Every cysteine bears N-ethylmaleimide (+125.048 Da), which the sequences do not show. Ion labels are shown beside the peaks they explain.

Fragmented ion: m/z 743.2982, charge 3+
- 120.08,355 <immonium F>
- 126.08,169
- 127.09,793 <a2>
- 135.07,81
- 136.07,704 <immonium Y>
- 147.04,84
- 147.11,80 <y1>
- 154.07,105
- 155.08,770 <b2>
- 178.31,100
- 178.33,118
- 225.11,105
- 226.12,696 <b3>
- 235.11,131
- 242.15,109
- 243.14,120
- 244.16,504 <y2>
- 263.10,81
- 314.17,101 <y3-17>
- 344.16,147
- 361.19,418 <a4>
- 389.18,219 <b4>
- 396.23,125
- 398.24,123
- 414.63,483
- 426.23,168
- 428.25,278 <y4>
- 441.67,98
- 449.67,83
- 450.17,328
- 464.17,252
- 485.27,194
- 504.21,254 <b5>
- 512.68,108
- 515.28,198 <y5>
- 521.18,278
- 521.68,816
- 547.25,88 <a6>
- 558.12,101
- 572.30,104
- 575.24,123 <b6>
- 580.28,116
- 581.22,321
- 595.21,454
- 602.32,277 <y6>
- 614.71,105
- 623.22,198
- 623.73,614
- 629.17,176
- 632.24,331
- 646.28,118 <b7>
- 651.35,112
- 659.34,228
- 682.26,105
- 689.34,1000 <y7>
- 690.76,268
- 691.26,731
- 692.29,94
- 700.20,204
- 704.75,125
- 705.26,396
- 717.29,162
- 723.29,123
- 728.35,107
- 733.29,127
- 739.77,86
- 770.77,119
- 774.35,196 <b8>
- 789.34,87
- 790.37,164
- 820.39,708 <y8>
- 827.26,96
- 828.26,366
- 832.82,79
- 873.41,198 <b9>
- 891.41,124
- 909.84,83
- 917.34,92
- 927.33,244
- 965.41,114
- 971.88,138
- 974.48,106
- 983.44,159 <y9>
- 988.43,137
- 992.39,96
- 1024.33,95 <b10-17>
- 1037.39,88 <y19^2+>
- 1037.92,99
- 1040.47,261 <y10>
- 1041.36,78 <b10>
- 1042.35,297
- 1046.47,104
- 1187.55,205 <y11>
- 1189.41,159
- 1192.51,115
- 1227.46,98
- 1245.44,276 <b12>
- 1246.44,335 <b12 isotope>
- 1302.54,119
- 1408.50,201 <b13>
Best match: GPAYDAAQVDFGYMSSSPSPK and an iron(III) ion in place of three protons (+52.911 Da), position not fixed by the fragments
Reliability: fairly high, 90%

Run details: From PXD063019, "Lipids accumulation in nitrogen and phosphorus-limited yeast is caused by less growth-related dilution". The study covers Yarrowia lipolytica and Rhodotorula toruloides. Sample details: strain: IFO0880; material: cells; method: label-free data-dependent acquisition, Orbitrap Fusion Lumos. Enzyme: trypsin. Fragmented by HCD.